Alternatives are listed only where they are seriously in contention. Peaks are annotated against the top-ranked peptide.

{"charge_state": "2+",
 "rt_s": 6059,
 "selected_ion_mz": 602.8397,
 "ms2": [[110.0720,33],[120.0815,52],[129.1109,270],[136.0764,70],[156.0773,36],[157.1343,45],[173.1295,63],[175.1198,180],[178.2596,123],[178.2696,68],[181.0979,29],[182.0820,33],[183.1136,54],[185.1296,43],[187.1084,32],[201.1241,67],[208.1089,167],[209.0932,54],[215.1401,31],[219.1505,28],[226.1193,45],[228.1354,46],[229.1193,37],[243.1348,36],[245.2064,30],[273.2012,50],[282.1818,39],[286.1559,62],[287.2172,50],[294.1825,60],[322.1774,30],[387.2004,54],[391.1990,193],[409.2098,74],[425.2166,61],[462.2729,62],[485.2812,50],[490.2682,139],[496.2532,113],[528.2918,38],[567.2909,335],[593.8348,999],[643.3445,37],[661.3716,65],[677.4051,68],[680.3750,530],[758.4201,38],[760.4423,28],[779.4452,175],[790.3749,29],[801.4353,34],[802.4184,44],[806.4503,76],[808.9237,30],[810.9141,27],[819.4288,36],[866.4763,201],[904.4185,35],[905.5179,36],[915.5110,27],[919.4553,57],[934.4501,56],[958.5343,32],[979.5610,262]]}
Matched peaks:
ion	m/z
imm Y	136.08
int(IA-CO)	157.13
int(LS-CO)	173.13
y1	175.12
int(LS-H2O)	183.11
int(IA)	185.13
int(SV)	187.11
int(LS)	201.12
b2-H2O	208.11
b2-NH3	209.09
b2	226.12
b3-NH3	322.18
b4-NH3	409.21
y3	425.22
y4	496.25
y5	567.29
prec-H2O²⁺	593.83
y6	680.38
y7	779.45
y8	866.48
y9	979.56
Plausible peptides:
  QPLSVIAASYR, 99%
Precursor error: +3.0 ppm; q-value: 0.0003; Protein's organism: Rhizobium etli; Precursor neutral mass: 1203.665 Da

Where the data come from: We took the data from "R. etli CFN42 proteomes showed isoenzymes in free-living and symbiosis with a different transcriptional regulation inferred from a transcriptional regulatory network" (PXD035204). Organism of origin: Rhizobium etli CFN 42. Proteolysis: trypsin. Which instrument and fragmentation? LTQ and HCD.